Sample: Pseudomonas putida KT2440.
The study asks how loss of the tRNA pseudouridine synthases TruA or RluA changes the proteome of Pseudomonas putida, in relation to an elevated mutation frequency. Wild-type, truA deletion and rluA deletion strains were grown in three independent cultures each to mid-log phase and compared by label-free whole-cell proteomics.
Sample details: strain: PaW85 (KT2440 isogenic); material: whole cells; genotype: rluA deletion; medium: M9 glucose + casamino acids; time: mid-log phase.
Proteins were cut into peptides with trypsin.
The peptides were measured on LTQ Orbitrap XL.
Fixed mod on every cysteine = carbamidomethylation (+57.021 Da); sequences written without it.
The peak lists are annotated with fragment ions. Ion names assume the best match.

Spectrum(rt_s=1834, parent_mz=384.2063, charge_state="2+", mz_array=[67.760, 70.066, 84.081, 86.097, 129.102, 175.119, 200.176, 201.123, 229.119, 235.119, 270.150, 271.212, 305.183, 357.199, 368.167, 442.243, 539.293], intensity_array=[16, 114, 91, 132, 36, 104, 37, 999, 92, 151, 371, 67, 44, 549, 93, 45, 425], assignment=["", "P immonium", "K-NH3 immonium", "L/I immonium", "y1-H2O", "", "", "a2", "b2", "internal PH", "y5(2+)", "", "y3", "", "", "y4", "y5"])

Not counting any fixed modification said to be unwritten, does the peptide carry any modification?
No modifications to list.

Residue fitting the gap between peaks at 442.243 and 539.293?
gap=97.050; residue=proline (P); residue mass=97.053

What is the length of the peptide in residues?
Number of residues: 7.

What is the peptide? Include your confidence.
DLPHASK (confidence 0.85)